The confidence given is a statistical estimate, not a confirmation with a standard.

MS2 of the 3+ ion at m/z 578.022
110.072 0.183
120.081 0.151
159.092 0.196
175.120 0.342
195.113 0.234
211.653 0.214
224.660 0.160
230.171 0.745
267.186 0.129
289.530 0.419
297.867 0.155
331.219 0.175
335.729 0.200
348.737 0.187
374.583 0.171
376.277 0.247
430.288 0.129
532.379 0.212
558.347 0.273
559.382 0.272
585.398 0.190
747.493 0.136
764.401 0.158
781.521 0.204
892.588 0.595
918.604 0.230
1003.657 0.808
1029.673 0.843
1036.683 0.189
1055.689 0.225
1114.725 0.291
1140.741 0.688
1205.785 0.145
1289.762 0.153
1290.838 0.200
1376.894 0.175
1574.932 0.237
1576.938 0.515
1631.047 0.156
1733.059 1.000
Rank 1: [TMT6plex]-TINWTLLEK[TMT6plex]R (90%)
Modifications: a TMT 6/10/11-plex tag on the N-terminus and a TMT 6/10/11-plex tag on K9
Calculated mass: 1731.0449 Da
Explained intensity: 16%
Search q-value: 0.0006
Source protein: Protein kinase C delta type (PRKCD, Q05655)
Protein positions: 605-614
Organism: Homo sapiens
Peak annotations: 159.09: immonium W, 175.12: y1, 230.17: intact tag, 331.22: b1, 532.38: y2, 558.35: b3

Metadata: Species: Homo sapiens. The digestion used trypsin. What were the spectra measured on? Q Exactive HF-X. These are deconvoluted peaks, so an ion of higher charge, the precursor included, can appear at its 1+ m/z.